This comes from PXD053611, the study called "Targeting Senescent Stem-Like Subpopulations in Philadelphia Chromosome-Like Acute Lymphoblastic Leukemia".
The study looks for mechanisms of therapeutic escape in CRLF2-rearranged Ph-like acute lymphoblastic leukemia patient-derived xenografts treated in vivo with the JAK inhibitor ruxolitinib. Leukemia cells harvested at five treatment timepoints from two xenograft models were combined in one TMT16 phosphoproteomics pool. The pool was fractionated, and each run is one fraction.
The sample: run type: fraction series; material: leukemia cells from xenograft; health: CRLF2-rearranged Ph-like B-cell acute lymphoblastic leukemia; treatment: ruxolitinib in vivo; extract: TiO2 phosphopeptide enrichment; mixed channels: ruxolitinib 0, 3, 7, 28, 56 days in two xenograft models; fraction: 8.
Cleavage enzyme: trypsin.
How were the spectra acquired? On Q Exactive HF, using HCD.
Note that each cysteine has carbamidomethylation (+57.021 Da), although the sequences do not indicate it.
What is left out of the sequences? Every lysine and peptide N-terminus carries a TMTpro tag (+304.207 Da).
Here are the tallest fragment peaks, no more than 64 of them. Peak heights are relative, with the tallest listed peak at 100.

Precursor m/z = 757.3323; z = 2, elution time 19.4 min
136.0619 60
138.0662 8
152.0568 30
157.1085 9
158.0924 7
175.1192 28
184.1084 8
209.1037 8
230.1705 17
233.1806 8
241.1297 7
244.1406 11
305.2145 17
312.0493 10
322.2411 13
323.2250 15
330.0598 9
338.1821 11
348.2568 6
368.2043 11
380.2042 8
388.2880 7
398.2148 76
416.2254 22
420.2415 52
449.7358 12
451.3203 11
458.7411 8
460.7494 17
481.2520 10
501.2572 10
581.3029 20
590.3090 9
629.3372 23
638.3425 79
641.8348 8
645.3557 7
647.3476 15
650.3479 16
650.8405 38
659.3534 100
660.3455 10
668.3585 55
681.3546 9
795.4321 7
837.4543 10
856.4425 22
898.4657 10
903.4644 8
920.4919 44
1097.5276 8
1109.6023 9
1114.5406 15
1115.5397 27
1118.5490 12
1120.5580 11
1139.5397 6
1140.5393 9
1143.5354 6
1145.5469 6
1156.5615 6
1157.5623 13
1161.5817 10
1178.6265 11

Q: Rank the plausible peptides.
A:
  DFNRT(ph)PGS(ph)R: confident

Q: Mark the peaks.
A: y1-H2O 157.1085, y1-NH3 158.0924, y1 175.1192, y2-H3PO4 244.1406, intact tag 305.2145, y4-H3PO4 398.2148, b1 420.2415, b5-H3PO4++ 460.7494, b3 681.3546, b4 837.4543, b5-H3PO4 920.4919